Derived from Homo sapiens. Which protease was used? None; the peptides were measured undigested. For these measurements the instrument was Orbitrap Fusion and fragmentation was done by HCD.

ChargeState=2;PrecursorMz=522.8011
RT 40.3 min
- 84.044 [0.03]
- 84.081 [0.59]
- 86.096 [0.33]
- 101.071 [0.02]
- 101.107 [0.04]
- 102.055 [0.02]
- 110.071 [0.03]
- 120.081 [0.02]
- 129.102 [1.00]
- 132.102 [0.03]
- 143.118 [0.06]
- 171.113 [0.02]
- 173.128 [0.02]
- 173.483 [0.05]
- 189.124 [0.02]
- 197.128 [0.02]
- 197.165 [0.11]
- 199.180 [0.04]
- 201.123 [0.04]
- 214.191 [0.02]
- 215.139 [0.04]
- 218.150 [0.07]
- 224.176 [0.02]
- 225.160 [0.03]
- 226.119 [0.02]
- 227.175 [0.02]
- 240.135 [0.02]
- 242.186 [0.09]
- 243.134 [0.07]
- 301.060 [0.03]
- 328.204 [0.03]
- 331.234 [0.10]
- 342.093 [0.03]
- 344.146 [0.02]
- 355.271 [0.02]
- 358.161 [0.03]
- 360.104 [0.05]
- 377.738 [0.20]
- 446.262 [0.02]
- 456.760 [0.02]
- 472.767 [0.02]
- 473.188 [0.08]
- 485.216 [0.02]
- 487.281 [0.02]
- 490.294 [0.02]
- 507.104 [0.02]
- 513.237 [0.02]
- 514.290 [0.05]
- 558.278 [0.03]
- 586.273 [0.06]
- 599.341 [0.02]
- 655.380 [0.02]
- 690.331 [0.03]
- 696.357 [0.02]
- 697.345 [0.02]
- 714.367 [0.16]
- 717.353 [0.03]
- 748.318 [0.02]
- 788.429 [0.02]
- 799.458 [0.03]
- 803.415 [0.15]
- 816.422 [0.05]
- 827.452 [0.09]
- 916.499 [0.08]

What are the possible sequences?
KILEDDLKA, very high, 99%

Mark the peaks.
m/z 84.044: Imm-E-18
m/z 84.081: Imm-K-17
m/z 86.096: Imm-L/I
m/z 101.107: a1
m/z 102.055: Imm-E
m/z 201.123: y2-17
m/z 214.191: a2
m/z 218.150: y2
m/z 224.176: b2-18
m/z 225.160: b2-17
m/z 242.186: b2
m/z 331.234: y3
m/z 342.093: EDD-18 internal
m/z 344.146: DDL internal
m/z 355.271: b3
m/z 358.161: LED internal
m/z 360.104: EDD internal
m/z 446.262: y4
m/z 473.188: LEDD internal
m/z 514.290: precursor-17^2
m/z 599.341: b5
m/z 690.331: y6
m/z 696.357: b6-18
m/z 697.345: b6-17
m/z 714.367: b6
m/z 799.458: a7
m/z 803.415: y7
m/z 827.452: b7
m/z 916.499: y8

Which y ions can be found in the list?
y2, y3, y4, y6, y7 and y8.

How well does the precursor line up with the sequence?
The deviation from the calculated m/z of 522.8004 is +1.3 ppm.